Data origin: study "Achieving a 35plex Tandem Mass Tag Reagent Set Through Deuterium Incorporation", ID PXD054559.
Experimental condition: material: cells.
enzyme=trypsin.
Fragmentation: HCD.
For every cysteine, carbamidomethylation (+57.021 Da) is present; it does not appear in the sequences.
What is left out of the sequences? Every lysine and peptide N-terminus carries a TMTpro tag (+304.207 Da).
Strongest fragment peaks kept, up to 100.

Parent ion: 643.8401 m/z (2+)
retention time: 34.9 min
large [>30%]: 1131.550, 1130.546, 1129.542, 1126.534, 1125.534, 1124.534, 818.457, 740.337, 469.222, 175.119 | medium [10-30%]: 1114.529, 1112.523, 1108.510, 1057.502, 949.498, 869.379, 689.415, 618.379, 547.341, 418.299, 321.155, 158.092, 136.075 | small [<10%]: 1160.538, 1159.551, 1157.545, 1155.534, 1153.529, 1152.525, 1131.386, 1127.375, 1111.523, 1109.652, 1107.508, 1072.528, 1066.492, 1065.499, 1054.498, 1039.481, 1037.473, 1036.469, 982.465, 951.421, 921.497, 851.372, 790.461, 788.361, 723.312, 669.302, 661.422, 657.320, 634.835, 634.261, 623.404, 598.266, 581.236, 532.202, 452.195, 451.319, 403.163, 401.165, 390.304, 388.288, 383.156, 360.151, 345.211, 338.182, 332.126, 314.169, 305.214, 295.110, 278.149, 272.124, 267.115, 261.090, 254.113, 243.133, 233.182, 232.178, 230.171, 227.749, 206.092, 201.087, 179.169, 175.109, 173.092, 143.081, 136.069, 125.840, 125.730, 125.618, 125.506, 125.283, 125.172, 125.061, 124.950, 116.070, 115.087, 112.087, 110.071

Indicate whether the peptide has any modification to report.
No.

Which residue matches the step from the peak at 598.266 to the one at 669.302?
Gap of 71.036 observed, consistent with residue mass 71.037 for alanine (A).

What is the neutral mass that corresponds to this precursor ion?
1285.666 Da. Working: subtract the proton mass 1.00728 from the m/z, then multiply by 2.

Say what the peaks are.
{"y1": 175.12, "b5": 818.46, "y6": 740.34, "y3": 469.22, "immonium Y": 136.08, "b3": 618.38, "b4": 689.42, "y2-NH3": 321.16, "b2": 547.34, "y7": 869.38, "b6": 949.50, "y1-NH3": 158.09, "b1": 418.30, "y3-NH3": 452.20, "cleaved tag": 305.21, "y2": 338.18, "a1": 390.30, "EAA internal": 272.12, "immonium R-NH3": 112.09, "y5": 669.30, "a5": 790.46, "y4": 598.27, "EAAE internal": 401.17, "y7-H2O": 851.37, "a4": 661.42, "a6": 921.50, "AEM internal": 332.13, "EAA-H2O internal": 254.11, "precursor-H2O++": 634.84, "AAEM internal": 403.16, "y6-NH3": 723.31, "y4-NH3": 581.24}

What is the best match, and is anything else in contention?
LEAAEMYR
Probability: 99%

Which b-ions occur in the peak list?
b1, b2, b3, b4, b5 and b6.

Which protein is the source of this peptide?
Uridine 5'-monophosphate synthase (UMPS, P11172), residues 460 to 467.